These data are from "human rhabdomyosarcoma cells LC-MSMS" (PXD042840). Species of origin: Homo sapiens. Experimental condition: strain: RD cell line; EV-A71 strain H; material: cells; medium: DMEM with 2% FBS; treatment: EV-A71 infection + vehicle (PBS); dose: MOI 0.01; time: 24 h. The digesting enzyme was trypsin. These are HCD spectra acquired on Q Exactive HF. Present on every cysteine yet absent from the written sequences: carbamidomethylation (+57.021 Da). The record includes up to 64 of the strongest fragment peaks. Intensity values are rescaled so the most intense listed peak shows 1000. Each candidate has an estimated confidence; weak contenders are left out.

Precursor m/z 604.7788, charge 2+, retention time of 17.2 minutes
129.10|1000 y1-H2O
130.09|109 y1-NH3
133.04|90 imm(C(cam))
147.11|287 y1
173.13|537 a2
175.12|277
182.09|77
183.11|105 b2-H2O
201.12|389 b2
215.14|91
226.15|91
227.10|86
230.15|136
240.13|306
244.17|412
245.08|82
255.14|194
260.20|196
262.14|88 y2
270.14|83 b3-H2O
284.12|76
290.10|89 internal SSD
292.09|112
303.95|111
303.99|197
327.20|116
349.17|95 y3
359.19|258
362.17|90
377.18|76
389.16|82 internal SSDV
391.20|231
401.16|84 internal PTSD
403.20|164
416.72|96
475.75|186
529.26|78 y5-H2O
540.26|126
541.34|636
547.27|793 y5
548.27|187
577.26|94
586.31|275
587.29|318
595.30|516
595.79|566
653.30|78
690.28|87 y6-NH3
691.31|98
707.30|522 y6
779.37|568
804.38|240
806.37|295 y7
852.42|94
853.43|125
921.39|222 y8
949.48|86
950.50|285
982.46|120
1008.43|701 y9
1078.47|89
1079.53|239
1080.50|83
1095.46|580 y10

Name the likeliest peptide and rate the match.
LSSDVCPTSDK (confident)